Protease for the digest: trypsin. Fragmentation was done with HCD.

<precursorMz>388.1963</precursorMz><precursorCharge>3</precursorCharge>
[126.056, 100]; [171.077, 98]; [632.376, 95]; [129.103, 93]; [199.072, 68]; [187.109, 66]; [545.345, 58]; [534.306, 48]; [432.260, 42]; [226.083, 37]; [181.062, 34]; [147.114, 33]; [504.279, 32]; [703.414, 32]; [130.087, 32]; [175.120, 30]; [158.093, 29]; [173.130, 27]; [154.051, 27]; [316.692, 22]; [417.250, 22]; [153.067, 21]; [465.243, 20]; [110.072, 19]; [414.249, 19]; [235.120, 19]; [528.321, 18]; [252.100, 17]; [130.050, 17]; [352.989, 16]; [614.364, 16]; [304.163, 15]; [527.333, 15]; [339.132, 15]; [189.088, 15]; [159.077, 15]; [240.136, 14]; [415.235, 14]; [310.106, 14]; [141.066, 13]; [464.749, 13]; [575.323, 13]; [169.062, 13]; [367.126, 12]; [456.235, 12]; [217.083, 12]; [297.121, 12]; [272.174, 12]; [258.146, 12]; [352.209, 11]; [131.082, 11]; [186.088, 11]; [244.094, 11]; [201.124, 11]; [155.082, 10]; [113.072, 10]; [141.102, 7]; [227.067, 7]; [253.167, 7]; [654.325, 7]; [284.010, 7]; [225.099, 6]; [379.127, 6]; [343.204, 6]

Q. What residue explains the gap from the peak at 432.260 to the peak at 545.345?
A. The separation is 113.085, consistent with leucine or isoleucine (L/I) at residue mass 113.084.

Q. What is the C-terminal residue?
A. K, that is, lysine.

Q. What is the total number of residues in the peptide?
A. A total of 10 residues.

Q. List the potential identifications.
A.
1) ESENASLREK	99%

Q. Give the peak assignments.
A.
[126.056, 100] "?"; [171.077, 98] "?"; [632.376, 95] "y_5"; [129.103, 93] "y_1-H2O"; [199.072, 68] "b_2-H2O"; [187.109, 66] "?"; [545.345, 58] "y_4"; [534.306, 48] "?"; [432.260, 42] "y_3"; [226.083, 37] "?"; [181.062, 34] "?"; [147.114, 33] "y_1"; [504.279, 32] "?"; [703.414, 32] "y_6"; [130.087, 32] "y_1-NH3"; [175.120, 30] "?"; [158.093, 29] "?"; [173.130, 27] "?"; [154.051, 27] "?"; [316.692, 22] "y_5++"; [417.250, 22] "?"; [153.067, 21] "?"; [465.243, 20] "y_8-NH3++"; [110.072, 19] "?"; [414.249, 19] "y_3-H2O"; [235.120, 19] "?"; [528.321, 18] "y_4-NH3"; [252.100, 17] "?"; [130.050, 17] "?"; [352.989, 16] "?"; [614.364, 16] "y_5-H2O"; [304.163, 15] "?"; [527.333, 15] "y_4-H2O"; [339.132, 15] "?"; [189.088, 15] "a_2"; [159.077, 15] "?"; [240.136, 14] "?"; [415.235, 14] "y_3-NH3"; [310.106, 14] "?"; [141.066, 13] "?"; [464.749, 13] "y_8-H2O++"; [575.323, 13] "?"; [169.062, 13] "?"; [367.126, 12] "?"; [456.235, 12] "?"; [217.083, 12] "b_2"; [297.121, 12] "?"; [272.174, 12] "?"; [258.146, 12] "y_2-H2O"; [352.209, 11] "y_6++"; [131.082, 11] "?"; [186.088, 11] "?"; [244.094, 11] "?"; [201.124, 11] "?"; [155.082, 10] "?"; [113.072, 10] "?"; [141.102, 7] "?"; [227.067, 7] "?"; [253.167, 7] "?"; [654.325, 7] "?"; [284.010, 7] "?"; [225.099, 6] "?"; [379.127, 6] "?"; [343.204, 6] "y_6-H2O++"

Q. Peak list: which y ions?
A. y1, y3, y4, y5 and y6.

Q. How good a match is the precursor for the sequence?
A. m/z calculated: 388.1948. Resulting error: +3.9 ppm.

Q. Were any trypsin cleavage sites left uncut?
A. Uncut after R8; total 1.

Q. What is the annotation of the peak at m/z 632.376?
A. m/z 632.376 is y_5: the last 5 residues (SLREK), charge 1+.